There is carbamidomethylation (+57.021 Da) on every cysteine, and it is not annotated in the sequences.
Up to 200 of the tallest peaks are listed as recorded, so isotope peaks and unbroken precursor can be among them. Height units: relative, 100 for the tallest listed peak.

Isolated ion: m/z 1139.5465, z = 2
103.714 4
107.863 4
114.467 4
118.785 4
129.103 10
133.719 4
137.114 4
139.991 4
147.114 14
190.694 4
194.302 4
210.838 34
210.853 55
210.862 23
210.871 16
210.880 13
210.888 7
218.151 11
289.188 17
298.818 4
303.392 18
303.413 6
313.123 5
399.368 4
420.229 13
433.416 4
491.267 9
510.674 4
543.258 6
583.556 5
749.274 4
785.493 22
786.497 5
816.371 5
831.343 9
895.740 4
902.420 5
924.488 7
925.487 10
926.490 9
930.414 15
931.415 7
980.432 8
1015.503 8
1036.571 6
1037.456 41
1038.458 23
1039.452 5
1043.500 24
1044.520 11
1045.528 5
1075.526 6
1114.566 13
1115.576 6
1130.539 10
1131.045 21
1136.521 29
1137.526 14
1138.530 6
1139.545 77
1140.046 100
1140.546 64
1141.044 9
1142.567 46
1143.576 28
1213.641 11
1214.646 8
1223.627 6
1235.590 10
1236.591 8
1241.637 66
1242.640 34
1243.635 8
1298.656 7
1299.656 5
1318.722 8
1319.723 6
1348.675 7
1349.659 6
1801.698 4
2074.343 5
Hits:
1. ERQECQVLVVGGGTGGCAMAAK [0.99]
Precursor error: +5.3 ppm
Explained intensity: 70%
Cleavages seen: 12 of 21
Source protein: Sulfide:quinone oxidoreductase, mitochondrial (Sqor, Q9VZF6)
Organism: Drosophila melanogaster
Precursor neutral mass: 2277.078 Da
Residues whose order the peaks leave open: E1-E4, C5-Q6, G12-C17
What each peak is: prec^2+ M+1 1140.046, prec^2+ 1139.545, b10 1241.637, prec^2+ M+2 1140.546, b9 1142.567, y12 1037.456, b10 M+1 1242.640, y13 1136.521, b9 M+1 1143.576, b8 1043.500, y12 M+1 1038.458, prec-H2O^2+ M+1 1131.045, y3 289.188, b7 930.414, y13 M+1 1137.526, y1 147.114, a9 1114.566, y4 420.229, y2 218.151, a10 1213.641, y1-H2O 129.103, prec-H2O^2+ 1130.539, y14 1235.590, b6 831.343, prec^2+ M+3 1141.044, y5 491.267, b10 M+2 1243.635, y14 M+1 1236.591, a10 M+1 1214.646, y11 980.432, a8 1015.503, b7 M+1 931.415, y15 1348.675, b11 1298.656, b10-H2O 1223.627, b4 543.258, y13 M+2 1138.530, a9 M+1 1115.576, b11 M+1 1299.656, a7 902.420, y12 M+2 1039.452

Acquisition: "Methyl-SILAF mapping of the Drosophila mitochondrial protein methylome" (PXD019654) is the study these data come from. This sample is of Drosophila melanogaster origin. Proteolysis was carried out with trypsin. The peptide ions were fragmented by HCD.